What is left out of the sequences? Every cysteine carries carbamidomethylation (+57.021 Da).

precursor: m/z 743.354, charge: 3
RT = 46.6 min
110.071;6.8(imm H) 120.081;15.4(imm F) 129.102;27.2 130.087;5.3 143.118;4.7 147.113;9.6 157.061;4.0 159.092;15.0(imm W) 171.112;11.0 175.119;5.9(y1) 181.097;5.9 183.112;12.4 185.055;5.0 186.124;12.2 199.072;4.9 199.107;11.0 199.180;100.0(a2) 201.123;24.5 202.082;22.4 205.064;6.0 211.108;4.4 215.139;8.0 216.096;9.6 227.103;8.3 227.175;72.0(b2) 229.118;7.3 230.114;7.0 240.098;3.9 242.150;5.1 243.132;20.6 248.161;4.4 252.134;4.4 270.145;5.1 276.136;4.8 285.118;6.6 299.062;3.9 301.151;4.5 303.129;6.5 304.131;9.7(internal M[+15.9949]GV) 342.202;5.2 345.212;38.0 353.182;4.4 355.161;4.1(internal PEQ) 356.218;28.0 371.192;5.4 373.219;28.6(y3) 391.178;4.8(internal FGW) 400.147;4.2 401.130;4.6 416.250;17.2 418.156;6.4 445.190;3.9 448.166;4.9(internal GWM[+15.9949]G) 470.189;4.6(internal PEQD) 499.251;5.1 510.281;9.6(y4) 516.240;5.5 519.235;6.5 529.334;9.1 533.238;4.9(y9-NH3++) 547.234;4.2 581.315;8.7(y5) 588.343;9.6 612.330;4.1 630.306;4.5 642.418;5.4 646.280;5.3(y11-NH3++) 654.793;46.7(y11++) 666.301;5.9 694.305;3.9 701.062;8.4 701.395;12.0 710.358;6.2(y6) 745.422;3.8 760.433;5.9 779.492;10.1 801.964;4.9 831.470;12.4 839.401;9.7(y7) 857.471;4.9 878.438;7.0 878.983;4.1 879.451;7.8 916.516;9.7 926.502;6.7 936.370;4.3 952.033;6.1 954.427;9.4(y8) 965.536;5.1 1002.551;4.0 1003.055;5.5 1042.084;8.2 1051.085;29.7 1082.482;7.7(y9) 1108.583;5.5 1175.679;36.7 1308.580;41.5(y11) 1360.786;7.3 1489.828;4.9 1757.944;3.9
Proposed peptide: LLFGWM[+15.9949]GVPEQDEEAHPTR, probability 99%
Mods: oxidation on M6; Elemental formula: C99H146N26O31S; Matched intensity: 38%; Backbone bonds with an ion: 10 of 18; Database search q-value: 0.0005; Measured neutral mass: 2227.040 Da; Order taken from the database: F3-V8, P9-E10, P17-T18

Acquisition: The proteins underwent trypsin digestion. Spectra were acquired by HCD fragmentation; the instrument was Q Exactive.